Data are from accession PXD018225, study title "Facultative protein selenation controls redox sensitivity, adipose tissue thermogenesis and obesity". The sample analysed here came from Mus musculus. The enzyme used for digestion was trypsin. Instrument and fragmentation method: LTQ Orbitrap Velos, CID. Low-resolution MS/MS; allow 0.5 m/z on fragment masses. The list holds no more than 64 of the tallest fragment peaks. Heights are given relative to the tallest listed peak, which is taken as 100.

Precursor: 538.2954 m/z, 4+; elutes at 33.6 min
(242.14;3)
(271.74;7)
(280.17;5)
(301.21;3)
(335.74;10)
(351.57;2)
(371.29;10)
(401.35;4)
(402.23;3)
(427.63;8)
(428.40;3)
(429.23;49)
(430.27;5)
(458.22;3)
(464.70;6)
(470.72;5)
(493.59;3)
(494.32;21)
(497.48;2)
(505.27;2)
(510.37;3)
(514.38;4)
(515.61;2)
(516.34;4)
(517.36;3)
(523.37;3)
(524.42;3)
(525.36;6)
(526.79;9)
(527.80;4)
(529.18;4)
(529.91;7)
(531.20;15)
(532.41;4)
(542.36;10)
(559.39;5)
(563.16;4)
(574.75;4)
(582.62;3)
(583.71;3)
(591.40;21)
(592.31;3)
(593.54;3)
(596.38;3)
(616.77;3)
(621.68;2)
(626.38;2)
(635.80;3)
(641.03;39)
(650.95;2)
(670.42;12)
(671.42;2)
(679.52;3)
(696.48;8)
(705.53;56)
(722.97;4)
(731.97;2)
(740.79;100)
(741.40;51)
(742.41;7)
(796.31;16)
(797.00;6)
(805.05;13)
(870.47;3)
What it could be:
#1 (+229.16)-AQLQAEVEHLREDNLR	confident, 99%
Intensity explained: 73% | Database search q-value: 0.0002 | Protein match: Signal-induced proliferation-associated 1-like protein 1 (Sipa1l1, Q8C0T5) | Neutral mass: 2149.152 Da
Identified fragments:
(242.14;3) n/a
(271.74;7) n/a
(280.17;5) n/a
(301.21;3) b1
(335.74;10) b4^2
(351.57;2) n/a
(371.29;10) b5^2
(401.35;4) n/a
(402.23;3) n/a
(427.63;8) y10^3
(428.40;3) n/a
(429.23;49) b2
(430.27;5) b2+i
(458.22;3) n/a
(464.70;6) n/a
(470.72;5) n/a
(493.59;3) n/a
(494.32;21) y12^3
(497.48;2) n/a
(505.27;2) n/a
(510.37;3) n/a
(514.38;4) a3
(515.61;2) n/a
(516.34;4) n/a
(517.36;3) n/a
(523.37;3) n/a
(524.42;3) n/a
(525.36;6) n/a
(526.79;9) y8^2
(527.80;4) n/a
(529.18;4) n/a
(529.91;7) n/a
(531.20;15) n/a
(532.41;4) n/a
(542.36;10) b3
(559.39;5) n/a
(563.16;4) n/a
(574.75;4) n/a
(582.62;3) n/a
(583.71;3) n/a
(591.40;21) y9^2
(592.31;3) n/a
(593.54;3) n/a
(596.38;3) n/a
(616.77;3) n/a
(621.68;2) n/a
(626.38;2) n/a
(635.80;3) n/a
(641.03;39) y10^2
(650.95;2) n/a
(670.42;12) b4
(671.42;2) b4+i
(679.52;3) n/a
(696.48;8) n/a
(705.53;56) y11^2
(722.97;4) n/a
(731.97;2) n/a
(740.79;100) y12^2
(741.40;51) b5
(742.41;7) b5+i
(796.31;16) y13-H2O^2 or y13-NH3^2
(797.00;6) n/a
(805.05;13) y13^2
(870.47;3) b6